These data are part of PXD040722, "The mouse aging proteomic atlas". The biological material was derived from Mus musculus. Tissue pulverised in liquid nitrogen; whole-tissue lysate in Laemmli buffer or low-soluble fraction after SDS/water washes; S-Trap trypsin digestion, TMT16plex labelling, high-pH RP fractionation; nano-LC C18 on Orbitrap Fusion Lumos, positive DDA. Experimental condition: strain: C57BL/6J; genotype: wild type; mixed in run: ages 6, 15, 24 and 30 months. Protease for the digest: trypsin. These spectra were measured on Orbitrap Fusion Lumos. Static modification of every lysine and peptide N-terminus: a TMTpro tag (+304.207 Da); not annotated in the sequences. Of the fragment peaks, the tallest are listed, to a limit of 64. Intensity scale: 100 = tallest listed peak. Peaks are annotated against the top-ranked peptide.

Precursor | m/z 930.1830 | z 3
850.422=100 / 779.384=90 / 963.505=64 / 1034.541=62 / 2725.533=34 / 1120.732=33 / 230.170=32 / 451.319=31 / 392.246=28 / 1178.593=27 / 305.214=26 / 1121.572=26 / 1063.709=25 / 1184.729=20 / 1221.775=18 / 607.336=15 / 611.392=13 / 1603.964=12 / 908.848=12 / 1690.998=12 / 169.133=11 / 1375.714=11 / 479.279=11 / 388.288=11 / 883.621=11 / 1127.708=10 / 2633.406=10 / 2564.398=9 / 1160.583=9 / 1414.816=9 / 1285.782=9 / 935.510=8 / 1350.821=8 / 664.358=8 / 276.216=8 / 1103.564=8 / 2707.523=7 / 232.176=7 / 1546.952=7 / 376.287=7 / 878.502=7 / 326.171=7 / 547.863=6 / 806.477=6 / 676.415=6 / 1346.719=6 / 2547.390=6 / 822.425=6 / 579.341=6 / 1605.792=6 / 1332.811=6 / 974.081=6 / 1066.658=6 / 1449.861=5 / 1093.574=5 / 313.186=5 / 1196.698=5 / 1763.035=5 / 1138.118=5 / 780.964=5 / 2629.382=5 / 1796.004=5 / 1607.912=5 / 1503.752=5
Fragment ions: y1 (451.319), y2 (883.621), y4 (1127.708), y5 (1184.729), y6 (1285.782), y7 (1414.816), b1 (392.246), b2 (479.279), b3 (607.336), b4 (664.358), b5 (779.384), b6 (850.422), b7 (963.505), b8 (1034.541), b9 (1121.572), b10 (1178.593), b13 (1503.752), y4-CH4SO (1063.709), y5-CH4SO (1120.732), y6-CH4SO (1221.775), y7-CH4SO (1350.821), y9-CH4SO (1546.952), y10-CH4SO (1603.964), y11-CH4SO (1690.998), b9-H2O (1103.564), b10-H2O (1160.583), a3 (579.341), a6 (822.425), a7 (935.510), a9 (1093.574), precursor-CH4SO+++ (908.848), internal PVE (326.171), tag ion (305.214)
Matches:
1. SSQGDALASGPVETGPM(ox)KK (high)
Elemental formula: C101[13C]21H205N25[15N]6O39S
Precursor error: +0.5 ppm
Explained intensity: 73%
Bonds covered: 16 of 18
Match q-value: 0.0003
Protein: Serine/threonine-protein kinase mTOR (Mtor, Q9JLN9)
Taxon: Mus musculus
Stretches of unproven order: P11-V12, P16-M17